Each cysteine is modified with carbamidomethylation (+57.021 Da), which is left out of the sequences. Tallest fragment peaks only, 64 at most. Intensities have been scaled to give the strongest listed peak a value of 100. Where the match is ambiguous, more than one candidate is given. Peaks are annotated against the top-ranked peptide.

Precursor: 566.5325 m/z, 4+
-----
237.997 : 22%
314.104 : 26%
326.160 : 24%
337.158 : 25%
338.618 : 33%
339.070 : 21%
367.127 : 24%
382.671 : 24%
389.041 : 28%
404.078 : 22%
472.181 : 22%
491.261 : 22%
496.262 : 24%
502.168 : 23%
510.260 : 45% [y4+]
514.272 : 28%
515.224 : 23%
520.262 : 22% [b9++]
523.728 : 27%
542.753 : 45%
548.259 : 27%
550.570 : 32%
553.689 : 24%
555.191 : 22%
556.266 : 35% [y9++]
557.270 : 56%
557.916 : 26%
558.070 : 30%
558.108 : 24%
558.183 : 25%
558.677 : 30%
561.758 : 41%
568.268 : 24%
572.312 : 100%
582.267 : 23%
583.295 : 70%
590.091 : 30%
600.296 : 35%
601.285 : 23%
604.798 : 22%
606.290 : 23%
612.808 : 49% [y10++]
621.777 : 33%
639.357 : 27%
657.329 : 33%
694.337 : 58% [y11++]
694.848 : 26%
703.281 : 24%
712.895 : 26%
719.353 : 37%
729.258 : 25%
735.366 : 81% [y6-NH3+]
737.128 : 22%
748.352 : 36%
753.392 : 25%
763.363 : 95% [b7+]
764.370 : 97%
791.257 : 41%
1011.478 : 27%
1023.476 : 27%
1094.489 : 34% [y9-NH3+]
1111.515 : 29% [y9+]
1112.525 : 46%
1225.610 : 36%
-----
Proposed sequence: GRPTTSYIYITEENKPHEK - probable, 90%
Modifications: none
Elemental formula: C100H155N27O33
Calculated mass: 2262.1281 Da
Explained intensity: 20%
Backbone bonds with an ion: 5 of 18
Measured neutral mass: 2262.101 Da

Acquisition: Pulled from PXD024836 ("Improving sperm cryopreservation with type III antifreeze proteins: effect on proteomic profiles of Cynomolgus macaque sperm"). Sample conditions: organism: Macaca fascicularis; material: sperm. Protease: trypsin. The instrument used was timsTOF Pro.